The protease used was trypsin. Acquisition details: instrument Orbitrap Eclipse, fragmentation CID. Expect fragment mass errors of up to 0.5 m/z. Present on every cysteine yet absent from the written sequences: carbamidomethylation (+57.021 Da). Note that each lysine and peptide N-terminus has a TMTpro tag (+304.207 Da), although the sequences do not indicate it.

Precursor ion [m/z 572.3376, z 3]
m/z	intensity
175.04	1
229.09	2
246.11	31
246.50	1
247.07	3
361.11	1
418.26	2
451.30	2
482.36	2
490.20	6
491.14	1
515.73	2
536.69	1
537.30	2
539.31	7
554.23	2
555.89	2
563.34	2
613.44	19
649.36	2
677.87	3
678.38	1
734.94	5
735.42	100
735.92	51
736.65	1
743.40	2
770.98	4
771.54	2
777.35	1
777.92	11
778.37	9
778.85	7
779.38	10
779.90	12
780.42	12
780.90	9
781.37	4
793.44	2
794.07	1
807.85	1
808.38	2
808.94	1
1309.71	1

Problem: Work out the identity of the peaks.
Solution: y2 +AR at 246.11, y4 +ED at 490.20, y8^2 at 649.36, b1 +I at 418.26, b5^2 at 613.44, b6^2 +E at 677.87, b7^2 +D at 735.42, b8^2 +A at 770.98, y4 M+1 at 491.14

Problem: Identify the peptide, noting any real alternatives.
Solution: ILKFDEDAR
Match confidence: 99%

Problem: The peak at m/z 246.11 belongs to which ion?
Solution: The peak at m/z 246.11 comes from y2, that is, the last 2 residues (AR), charge 1+.

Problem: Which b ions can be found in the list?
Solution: b1, b5, b6, b7 and b8.

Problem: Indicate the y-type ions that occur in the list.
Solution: y2, y4 and y8.